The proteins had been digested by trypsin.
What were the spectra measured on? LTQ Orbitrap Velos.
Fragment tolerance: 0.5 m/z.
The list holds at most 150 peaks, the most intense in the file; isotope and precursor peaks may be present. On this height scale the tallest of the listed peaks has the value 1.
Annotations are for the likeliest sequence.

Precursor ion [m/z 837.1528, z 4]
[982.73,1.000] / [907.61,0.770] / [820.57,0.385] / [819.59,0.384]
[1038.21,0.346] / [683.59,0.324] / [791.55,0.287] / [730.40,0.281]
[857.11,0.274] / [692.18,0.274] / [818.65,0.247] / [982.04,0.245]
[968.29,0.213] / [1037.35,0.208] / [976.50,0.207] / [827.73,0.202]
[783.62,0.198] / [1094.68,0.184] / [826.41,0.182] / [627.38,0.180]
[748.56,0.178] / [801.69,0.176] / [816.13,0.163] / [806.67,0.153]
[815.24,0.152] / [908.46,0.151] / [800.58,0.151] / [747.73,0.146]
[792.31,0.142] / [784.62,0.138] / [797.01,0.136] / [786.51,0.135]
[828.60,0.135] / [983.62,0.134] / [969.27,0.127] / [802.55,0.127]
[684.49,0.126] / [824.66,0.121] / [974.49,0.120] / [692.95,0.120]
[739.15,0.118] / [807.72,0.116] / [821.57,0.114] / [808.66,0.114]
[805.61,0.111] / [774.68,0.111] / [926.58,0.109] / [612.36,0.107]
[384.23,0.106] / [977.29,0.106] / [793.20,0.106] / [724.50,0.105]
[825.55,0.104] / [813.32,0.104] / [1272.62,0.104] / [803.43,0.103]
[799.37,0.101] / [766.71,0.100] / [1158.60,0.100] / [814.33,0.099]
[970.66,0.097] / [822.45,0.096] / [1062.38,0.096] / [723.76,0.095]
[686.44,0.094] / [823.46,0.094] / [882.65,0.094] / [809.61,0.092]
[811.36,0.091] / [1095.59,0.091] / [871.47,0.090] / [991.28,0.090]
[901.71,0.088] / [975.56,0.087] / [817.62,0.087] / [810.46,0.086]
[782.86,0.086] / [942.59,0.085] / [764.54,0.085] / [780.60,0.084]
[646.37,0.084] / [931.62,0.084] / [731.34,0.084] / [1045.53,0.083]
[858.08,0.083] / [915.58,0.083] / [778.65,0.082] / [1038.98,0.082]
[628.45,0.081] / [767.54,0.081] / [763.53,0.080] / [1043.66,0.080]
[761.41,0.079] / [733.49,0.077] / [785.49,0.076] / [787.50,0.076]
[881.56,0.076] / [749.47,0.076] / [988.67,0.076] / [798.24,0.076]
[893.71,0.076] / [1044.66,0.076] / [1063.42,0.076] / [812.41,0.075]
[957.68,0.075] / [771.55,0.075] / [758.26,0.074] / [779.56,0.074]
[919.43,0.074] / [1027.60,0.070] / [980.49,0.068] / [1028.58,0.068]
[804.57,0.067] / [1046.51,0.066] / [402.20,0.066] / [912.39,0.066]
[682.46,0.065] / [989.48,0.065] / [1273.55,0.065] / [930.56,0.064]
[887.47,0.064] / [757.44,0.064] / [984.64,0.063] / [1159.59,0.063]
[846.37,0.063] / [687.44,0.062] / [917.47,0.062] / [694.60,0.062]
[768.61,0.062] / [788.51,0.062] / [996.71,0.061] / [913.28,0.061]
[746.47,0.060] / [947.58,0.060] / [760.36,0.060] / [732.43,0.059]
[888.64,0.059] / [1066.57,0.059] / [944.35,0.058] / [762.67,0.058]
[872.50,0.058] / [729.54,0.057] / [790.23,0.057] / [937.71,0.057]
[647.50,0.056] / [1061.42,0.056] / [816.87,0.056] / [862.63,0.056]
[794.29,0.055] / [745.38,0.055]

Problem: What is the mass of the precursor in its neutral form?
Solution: 3344.582 Da, i.e. (m/z − 1.00728) × 4.

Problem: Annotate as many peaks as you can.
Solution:
- 733.49: y7
- 846.37: y8
- 683.59: y13(2+)
- 783.62: y15(2+)
- 857.11: y16(2+)
- 907.61: y17(2+)
- 1094.68: y20(2+)
- 820.57: y23(3+)
- 402.20: b4
- 627.38: b6
- 887.47: b8
- 974.49: b9
- 1045.53: b10
- 1158.60: b11
- 1272.62: b12
- 817.62: b15(2+)
- 926.58: b17(2+)
- 384.23: b4-18
- 628.45: b6+i
- 975.56: b9+i
- 1046.51: b10+i
- 1159.59: b11+i
- 1273.55: b12+i

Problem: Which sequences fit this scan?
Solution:
1. NSSLPQPYSAINPYTFAEPTSPHIVSADEGR (confidence 0.99)

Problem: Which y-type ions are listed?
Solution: y7, y8, y13, y15, y16, y17, y20 and y23.

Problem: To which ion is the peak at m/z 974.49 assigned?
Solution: The signal at m/z 974.49 is annotated b9: the first 9 residues (NSSLPQPYS), charge 1+.

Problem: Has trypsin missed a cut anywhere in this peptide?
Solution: Missed cleavages: none.